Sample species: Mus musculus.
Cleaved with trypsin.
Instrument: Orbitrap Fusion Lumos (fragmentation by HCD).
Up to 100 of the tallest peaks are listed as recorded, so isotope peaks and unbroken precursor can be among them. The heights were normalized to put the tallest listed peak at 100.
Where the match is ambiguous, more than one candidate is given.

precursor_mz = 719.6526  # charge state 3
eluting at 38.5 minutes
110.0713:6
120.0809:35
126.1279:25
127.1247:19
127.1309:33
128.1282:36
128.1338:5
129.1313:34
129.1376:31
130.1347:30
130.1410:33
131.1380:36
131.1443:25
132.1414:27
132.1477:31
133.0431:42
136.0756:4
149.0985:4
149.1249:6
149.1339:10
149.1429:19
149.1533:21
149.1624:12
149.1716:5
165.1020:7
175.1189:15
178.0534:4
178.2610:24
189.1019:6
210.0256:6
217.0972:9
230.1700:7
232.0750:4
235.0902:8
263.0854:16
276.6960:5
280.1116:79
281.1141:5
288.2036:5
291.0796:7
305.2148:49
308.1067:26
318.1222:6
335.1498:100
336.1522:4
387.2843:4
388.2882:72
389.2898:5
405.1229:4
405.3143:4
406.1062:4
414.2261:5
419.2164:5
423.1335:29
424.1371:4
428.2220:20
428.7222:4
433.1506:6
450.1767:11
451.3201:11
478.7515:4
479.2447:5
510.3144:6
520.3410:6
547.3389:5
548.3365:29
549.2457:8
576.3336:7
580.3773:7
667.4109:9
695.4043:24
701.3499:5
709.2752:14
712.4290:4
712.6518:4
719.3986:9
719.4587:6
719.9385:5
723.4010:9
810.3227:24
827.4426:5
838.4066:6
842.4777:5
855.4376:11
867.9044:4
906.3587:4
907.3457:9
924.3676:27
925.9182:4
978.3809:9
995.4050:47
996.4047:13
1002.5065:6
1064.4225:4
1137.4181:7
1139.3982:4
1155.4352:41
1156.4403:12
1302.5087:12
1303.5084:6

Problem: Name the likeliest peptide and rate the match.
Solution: C(+57.02)FDK(+304.21)FC(+57.02)ANTC(+57.02)VDC(+57.02)R
Confidence: 0.99

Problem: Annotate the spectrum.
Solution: y2 at 335.1498 | a2 at 280.1116 | cleaved tag at 305.2148 | y8 at 995.4050 | immonium C(cam) at 133.0431 | y9 at 1155.4352 | reporter ion at 131.1380 | reporter ion at 128.1282 | immonium F at 120.0809 | reporter ion at 129.1313 | reporter ion at 127.1309 | reporter ion at 130.1410 | reporter ion at 129.1376 | reporter ion at 132.1477 | reporter ion at 130.1347 | b3 at 423.1335 | int. DK(+304.21) at 548.3365 | y7 at 924.3676 | reporter ion at 132.1414 | b2 at 308.1067 | reporter ion at 131.1443 | reporter ion at 126.1279 | int. FDK(+304.21) at 695.4043 | y6 at 810.3227 | b4^2+ at 428.2220 | reporter ion at 127.1247 | y1 at 175.1189 | y5 at 709.2752 | y8 isotope at 996.4047 | y10 at 1302.5087 | y9 isotope at 1156.4403 | y3 at 450.1767 | b4 at 855.4376 | y8-NH3 at 978.3809 | y7-NH3 at 907.3457 | y4 at 549.2457 | int. K(+304.21)F at 580.3773 | y9-H2O at 1137.4181 | y2-NH3 at 318.1222 | int. DK(+304.21)-CO at 520.3410 | y3-NH3 at 433.1506 | y10 isotope at 1303.5084 | b5 at 1002.5065 | b4-NH3 at 838.4066 | a4 at 827.4426 | int. FDK(+304.21)F at 842.4777 | reporter ion at 128.1338 | b4-H2O^2+ at 419.2164 | a2 isotope at 281.1141 | y2 isotope at 336.1522 | y11^2+ at 867.9044 | y7-H2O at 906.3587 | b3 isotope at 424.1371 | int. C(+57.02)A at 232.0750 | b4^2+ isotope at 428.7222 | b3-H2O at 405.1229